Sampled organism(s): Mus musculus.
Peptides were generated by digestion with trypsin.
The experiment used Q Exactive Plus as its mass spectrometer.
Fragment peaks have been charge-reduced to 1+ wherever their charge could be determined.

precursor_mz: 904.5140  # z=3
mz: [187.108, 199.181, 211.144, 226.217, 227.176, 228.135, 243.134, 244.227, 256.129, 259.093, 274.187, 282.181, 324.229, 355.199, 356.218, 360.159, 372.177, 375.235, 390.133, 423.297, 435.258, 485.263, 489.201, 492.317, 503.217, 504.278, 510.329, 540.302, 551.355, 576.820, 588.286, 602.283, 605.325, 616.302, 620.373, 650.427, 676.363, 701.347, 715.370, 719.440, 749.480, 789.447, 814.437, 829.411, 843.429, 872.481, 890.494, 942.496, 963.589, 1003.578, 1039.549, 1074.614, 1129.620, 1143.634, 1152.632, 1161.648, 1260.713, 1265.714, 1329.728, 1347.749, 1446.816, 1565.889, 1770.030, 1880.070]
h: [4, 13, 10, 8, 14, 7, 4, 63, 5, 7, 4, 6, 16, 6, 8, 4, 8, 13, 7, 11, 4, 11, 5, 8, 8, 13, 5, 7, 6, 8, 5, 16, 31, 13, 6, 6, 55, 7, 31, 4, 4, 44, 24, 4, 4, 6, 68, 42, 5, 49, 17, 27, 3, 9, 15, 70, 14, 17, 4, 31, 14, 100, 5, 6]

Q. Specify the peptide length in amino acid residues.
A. Number of residues: 25.

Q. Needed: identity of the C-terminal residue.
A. Arginine (R).

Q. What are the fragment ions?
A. y2 +VR 274.19 | y3 +T 375.24 | y4 +E 504.28 | y5 +T 605.33 | y6 +A 676.36 | y7 +L 789.45 | y8 +T 890.49 | y9 +L 1003.58 | y10 +A 1074.61 | y11 +S 1161.65 | y12 +V 1260.71 | y13 +S 1347.75 | y14 +V 1446.82 | y17 +PLL 1770.03 | b2 +IL 227.18 | b3 +E 356.22 | b4 +E 485.26 | b5 +M 616.30 | b6 +V 715.37 | b7 +V 814.44 | b8 +Q 942.50 | b9 +P 1039.55 | b10 +L 1152.63 | b11 +L 1265.71 | y8-H2O 872.48 | y11-H2O 1143.63 | y13-H2O 1329.73 | y18-H2O 1880.07 | a2 199.18 | int(VS) 187.11 | int(PL) 211.14 | int(VQ) 228.14 | int(LE) 243.13 | int(EE) 259.09 | int(PLL) 324.23 | int(EMV) 360.16 | int(LEE) 372.18 | int(EEM) 390.13 | int(PLLV) 423.30 | int(EEMV) 489.20 | int(LEEM) 503.22 | int(PLLVS) 510.33

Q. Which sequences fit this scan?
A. ILEEMVVQPLLVSVSALTLATETVR, 0.99

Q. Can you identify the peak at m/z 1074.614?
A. Assignment for m/z 1074.614: y10, i.e. the last 10 residues (ALTLATETVR), charge 1+.